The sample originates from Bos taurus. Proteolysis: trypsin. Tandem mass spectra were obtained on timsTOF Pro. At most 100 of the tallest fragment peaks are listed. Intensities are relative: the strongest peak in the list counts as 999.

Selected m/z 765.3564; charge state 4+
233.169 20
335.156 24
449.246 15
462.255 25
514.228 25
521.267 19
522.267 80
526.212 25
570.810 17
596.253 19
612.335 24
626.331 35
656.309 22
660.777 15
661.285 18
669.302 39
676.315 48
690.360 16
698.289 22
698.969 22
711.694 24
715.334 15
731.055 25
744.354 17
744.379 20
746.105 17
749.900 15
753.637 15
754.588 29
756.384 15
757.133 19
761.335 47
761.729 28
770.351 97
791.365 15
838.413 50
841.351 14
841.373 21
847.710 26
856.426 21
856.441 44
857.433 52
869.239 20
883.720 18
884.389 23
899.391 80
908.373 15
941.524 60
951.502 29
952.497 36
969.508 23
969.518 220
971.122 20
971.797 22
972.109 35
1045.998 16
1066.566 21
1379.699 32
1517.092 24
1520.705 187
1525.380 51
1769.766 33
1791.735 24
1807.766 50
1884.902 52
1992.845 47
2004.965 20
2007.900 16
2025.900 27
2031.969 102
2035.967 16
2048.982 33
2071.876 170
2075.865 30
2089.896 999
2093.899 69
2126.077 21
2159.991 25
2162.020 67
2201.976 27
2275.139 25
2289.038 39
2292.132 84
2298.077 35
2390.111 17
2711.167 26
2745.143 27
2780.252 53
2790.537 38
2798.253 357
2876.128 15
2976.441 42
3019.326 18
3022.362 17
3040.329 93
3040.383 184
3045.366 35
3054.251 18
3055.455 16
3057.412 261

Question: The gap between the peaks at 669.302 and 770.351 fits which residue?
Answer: For a gap of 101.049, the match is threonine (T), with residue mass 101.048.

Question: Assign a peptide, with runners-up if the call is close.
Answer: FLSNGHVTIPGQQDKDM[Oxidation]FQETM[Oxidation]EAFR (confident, 99%)

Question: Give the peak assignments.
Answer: y(4)+ at 522.267, y(5)+ +M[Oxidation] at 669.302, y(5)++ at 335.156, y(6)+ +T at 770.351, y(7)+ +E at 899.391, y(8)++ +Q at 514.228, y(10)++ +M[Oxidation]F at 661.285, y(14)+ at 1807.766, y(16)+ +GQ at 1992.845, y(17)+ +P at 2089.896, y(23)+ at 2711.167, y(24)+ +S at 2798.253, y(25)+++ +L at 971.122, b(6)+ at 656.309, b(8)+ +VT at 856.426, b(9)+ +I at 969.518, b(10)+ +P at 1066.566, b(12)++ +GQ at 626.331, b(13)+ +Q at 1379.699, b(13)++ at 690.360, b(17)+ at 1884.902, b(18)+ +F at 2031.969, b(19)+ +Q at 2159.991, b(20)+ +E at 2289.038, b(21)+ +T at 2390.111, y(17)-CH4SO+ at 2025.900, y(17)-H2O+ at 2071.876, y(24)-H2O+ at 2780.252, b(8)-H2O+ at 838.413, b(9)-H2O+ at 951.502, b(9)-NH3+ at 952.497, a(2)+ at 233.169, a(9)+ at 941.524

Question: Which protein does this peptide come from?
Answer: Myosin-9 (MYH9, F1MQ37), residues 302 to 327.

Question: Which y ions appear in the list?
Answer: y4, y5, y6, y7, y8, y10, y14, y16, y17, y23, y24 and y25.

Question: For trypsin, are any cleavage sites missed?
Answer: 1 missed: after K15.